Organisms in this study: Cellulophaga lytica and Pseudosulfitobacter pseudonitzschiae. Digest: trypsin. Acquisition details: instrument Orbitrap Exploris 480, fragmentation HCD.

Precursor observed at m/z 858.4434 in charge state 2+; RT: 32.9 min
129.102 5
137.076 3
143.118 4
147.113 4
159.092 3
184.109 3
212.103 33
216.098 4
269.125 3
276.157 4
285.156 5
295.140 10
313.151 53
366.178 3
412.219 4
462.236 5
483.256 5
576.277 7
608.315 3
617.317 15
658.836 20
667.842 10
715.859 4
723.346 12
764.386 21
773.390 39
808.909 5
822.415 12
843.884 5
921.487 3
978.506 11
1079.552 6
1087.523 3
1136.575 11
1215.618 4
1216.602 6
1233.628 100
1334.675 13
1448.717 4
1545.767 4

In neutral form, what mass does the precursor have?
1714.872 Da, the result of (m/z minus 1.00728) times 2.

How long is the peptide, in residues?
Length: 16 residues.

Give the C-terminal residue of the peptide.
K = lysine.

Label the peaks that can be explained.
129.102 y1-H2O; 143.118 a2; 147.113 y1; 159.092 Imm-W; 184.109 internal-PN-CO; 212.103 internal-PN; 216.098 internal-NT; 276.157 y2; 295.140 internal-PNT-H2O; 313.151 internal-PNT; 412.219 internal-PGTGV; 462.236 y3; 483.256 b5; 576.277 y4; 608.315 y11-H2O 2+; 617.317 y11 2+; 658.836 y12-H2O 2+; 667.842 y12 2+; 715.859 y13-H2O 2+; 723.346 y5; 764.386 y14-H2O 2+; 773.390 y14 2+; 808.909 y15 2+; 822.415 y6; 921.487 y7; 978.506 y8; 1079.552 y9; 1136.575 y10; 1215.618 y11-H2O; 1216.602 y11-NH3; 1233.628 y11; 1334.675 y12; 1448.717 y13; 1545.767 y14

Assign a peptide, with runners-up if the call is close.
VAPNTPGTGVVFNWEK
Reliability: very high, 99%
Alternative assignments: none

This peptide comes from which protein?
Mandelate racemase (Celly_0412, F0RIC1, Cellulophaga lytica), residues 342 to 357.

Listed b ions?
b5.

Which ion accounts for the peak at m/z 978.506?
The peak at m/z 978.506 is the ion y8, which here means the last 8 residues (GVVFNWEK), charge 1+.